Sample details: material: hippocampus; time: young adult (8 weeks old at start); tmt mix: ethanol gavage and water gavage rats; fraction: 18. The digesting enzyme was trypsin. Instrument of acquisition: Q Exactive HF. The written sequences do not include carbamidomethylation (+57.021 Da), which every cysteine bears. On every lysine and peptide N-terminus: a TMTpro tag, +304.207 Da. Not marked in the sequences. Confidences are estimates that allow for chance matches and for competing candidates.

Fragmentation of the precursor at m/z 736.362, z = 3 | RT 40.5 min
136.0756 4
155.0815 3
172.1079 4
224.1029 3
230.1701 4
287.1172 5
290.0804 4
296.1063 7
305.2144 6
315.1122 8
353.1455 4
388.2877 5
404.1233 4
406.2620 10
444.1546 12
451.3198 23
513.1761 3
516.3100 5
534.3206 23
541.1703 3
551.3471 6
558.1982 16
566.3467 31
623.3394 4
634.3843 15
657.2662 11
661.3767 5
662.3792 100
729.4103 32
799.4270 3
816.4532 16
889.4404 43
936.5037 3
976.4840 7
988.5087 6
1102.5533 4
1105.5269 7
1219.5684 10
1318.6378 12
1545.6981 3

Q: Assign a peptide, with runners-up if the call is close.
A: TQQPGCENVCYDK
Certainty: 99%

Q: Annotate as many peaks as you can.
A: b3 (662.3792) | y4 (889.4404) | y3 (729.4103) | y2 (566.3467) | b2 (534.3206) | y1 (451.3198) | b5 (816.4532) | internal-PGCEN (558.1982) | a3 (634.3843) | b9 (1318.6378) | internal-PGCE (444.1546) | internal-PGCENV (657.2662) | b1 (406.2620) | b8 (1219.5684) | internal-PGC (315.1122) | b6 (976.4840) | b7 (1105.5269) | y5 (988.5087) | intact tag (305.2144) | b2-H2O (516.3100) | imm Y (136.0756) | y6 (1102.5533) | internal-CE (290.0804) | internal-CEN (404.1233) | b5-NH3 (799.4270) | internal-PG (155.0815) | y10 (1545.6981)